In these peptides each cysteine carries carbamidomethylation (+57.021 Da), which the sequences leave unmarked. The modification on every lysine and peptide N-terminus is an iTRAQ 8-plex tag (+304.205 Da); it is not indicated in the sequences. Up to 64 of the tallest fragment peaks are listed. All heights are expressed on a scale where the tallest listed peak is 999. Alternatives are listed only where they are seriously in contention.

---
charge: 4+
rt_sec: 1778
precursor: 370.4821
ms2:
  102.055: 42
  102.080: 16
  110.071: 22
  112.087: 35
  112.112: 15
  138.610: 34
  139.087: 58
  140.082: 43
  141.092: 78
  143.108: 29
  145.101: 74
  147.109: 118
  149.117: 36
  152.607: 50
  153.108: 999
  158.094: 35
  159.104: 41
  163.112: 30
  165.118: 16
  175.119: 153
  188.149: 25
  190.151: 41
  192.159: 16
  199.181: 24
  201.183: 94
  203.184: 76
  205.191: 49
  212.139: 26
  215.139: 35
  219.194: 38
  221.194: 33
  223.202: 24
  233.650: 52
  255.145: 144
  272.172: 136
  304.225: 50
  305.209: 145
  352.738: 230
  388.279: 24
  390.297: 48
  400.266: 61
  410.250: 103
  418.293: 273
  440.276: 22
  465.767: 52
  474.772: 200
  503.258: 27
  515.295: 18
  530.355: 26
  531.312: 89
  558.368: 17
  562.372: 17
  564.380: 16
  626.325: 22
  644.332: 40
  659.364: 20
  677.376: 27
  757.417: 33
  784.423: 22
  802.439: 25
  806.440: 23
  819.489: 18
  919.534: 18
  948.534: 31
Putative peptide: LIEDKPR (prob. 0.99)
Modifications: only the fixed ones; Formula: C52[13C]14H115N17[15N]2O18; Theoretical neutral mass: 1477.9078 Da; Precursor mass error: -5.7 ppm; Cleavages seen: 6 of 6; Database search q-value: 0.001; Precursor neutral mass: 1477.899 Da
Interpreted peaks:
102.055 Imm-E
112.087 Imm-R-NH3
158.094 y1-NH3
175.119 y1
255.145 y2-NH3
272.172 y2
305.209 tag ion
352.738 y3^2
390.297 a1
410.250 y4^2
418.293 b1
465.767 y5-H2O^2
474.772 y5^2
531.312 y6^2
659.364 internal EDK-H2O
677.376 internal EDK
819.489 y4
948.534 y5

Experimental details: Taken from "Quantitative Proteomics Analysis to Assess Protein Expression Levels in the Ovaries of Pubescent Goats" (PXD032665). Material from Capra hircus was analysed. Sample conditions: strain: Anhui white goat; material: ovary; itraq mix: prepubertal and pubertal ovaries. The proteins had been digested by trypsin. MS/MS acquired on Q Exactive HF.